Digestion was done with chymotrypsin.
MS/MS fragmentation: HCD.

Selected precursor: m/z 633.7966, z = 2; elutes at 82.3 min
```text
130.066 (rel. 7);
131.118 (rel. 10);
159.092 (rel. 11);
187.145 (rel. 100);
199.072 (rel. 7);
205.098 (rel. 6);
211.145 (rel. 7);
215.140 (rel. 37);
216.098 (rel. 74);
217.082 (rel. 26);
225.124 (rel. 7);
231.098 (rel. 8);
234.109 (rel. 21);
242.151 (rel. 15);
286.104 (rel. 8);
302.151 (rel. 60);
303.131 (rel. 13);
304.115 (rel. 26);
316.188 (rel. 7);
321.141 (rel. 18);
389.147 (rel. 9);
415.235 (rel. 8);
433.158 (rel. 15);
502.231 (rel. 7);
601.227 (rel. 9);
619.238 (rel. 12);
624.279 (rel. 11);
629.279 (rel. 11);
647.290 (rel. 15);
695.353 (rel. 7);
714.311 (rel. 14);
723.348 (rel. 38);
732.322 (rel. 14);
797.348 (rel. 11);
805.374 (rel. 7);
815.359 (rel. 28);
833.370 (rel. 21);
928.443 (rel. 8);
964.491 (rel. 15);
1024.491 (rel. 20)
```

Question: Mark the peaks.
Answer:
159.092	imm(W)
187.145	a2
215.140	b2
216.098	y2-H2O
217.082	y2-NH3
231.098	int(TE)
234.109	y2
303.131	y3-H2O
304.115	y3-NH3
316.188	b3
321.141	y3
389.147	int(SDW)
433.158	int(TESD)
502.231	int(SDWL)
629.279	b6-H2O
647.290	b6
805.374	a7
815.359	b7-H2O
833.370	b7
928.443	b8-H2O

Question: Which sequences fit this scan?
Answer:
  TITESDWLSQS, probability 99%

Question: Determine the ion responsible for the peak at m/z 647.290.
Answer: The signal at m/z 647.290 is annotated b6: the first 6 residues (TITESD), charge 1+.

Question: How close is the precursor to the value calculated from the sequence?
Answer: The theoretical value, m/z 633.7961, yields a relative error of +0.9 ppm.